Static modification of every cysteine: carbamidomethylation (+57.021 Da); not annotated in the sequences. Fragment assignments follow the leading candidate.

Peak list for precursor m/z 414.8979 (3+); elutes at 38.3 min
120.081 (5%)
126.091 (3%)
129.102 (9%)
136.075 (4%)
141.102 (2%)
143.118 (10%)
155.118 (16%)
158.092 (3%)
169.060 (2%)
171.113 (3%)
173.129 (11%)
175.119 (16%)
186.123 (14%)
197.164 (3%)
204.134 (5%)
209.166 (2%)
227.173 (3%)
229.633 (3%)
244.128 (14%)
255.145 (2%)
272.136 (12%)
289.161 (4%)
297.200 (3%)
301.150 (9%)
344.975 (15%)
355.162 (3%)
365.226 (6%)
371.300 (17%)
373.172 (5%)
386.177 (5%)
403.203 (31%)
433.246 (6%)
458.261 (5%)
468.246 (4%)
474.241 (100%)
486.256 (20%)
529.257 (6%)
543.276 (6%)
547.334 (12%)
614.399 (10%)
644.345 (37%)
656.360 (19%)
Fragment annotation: 175.119 y(1) +R, 289.161 y(2) +N, 403.203 y(3) +N, 474.241 y(4) +A, 644.345 y(6) +GI, 244.128 b(2) +KD, 373.172 b(3) +E, 486.256 b(4) +I, 656.360 b(6) +LG, 158.092 y(1)-NH3, 272.136 y(2)-NH3, 386.177 y(3)-NH3, 355.162 b(3)-H2O, 468.246 b(4)-H2O, 458.261 a(4), 143.118 int LG-CO, 171.113 int LG, 227.173 int IL
Candidate: KDEILGIANNR (very high, 99%)
Modifications: none | Elemental formula: C52H91N17O18 | Share of listed intensity explained: 63% | Bonds covered: 9 of 10 | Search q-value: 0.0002 | Source protein: Fermitin family homolog 3 (FERMT3, Q86UX7) | Order not fixed by the main ion series: K1-D2

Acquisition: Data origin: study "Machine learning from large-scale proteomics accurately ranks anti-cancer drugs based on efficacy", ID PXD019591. The sample originates from Homo sapiens. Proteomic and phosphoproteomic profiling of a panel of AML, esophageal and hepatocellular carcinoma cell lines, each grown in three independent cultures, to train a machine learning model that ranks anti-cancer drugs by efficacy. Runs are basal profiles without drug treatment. Urea lysis, trypsin digestion, Oasis HLB desalting, TiO2 phosphopeptide enrichment; LC-MS/MS on Dionex UltiMate 3000 with Q Exactive Plus, 60 min gradient, data-dependent HCD acquisition. Sample details: material: cancer cell line. Protein cleavage by trypsin. Instrument of acquisition: Q Exactive Plus.